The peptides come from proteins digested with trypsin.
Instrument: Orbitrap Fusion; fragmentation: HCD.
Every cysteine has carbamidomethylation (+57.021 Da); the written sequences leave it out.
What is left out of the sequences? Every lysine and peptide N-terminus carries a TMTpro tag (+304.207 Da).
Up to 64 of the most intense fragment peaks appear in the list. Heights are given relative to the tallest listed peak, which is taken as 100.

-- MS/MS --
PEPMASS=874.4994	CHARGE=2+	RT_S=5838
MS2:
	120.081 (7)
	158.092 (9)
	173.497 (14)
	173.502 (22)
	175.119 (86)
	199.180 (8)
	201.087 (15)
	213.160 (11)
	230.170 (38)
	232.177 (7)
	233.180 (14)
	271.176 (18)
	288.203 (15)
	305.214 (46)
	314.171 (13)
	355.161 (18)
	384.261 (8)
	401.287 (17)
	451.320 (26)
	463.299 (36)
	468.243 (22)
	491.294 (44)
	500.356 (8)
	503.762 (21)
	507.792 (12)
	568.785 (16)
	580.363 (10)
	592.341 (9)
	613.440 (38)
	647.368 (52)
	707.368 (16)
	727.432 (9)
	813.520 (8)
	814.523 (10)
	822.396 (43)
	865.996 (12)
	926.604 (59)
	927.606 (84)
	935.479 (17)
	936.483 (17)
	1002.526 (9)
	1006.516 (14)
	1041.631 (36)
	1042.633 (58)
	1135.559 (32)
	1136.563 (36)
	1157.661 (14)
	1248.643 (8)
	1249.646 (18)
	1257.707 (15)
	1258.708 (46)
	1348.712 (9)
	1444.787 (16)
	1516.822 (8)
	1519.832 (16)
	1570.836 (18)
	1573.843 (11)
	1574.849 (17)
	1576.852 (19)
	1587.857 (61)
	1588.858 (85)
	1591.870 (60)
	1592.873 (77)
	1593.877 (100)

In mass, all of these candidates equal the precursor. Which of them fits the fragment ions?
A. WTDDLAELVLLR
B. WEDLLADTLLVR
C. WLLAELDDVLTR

A, which is WTDDLAELVLLR.

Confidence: 99%
Assignments: y1 at 175.119, y8 at 926.604, cleaved tag at 305.214, b1 at 491.294, b4 at 822.396, y5 at 613.440, b7 isotope at 1136.563, a1 at 463.299, y9 at 1041.631, b7 at 1135.559, y2-NH3 at 271.176, b5 isotope at 936.483, y3 at 401.287, b5 at 935.479, b3 at 707.368, y2 at 288.203, y11 at 1257.707, b6 at 1006.516, internal LAE at 314.171, y1-NH3 at 158.092, b2 at 592.341, b8 at 1248.643, y4 at 500.356, y7 at 813.520, y3-NH3 at 384.261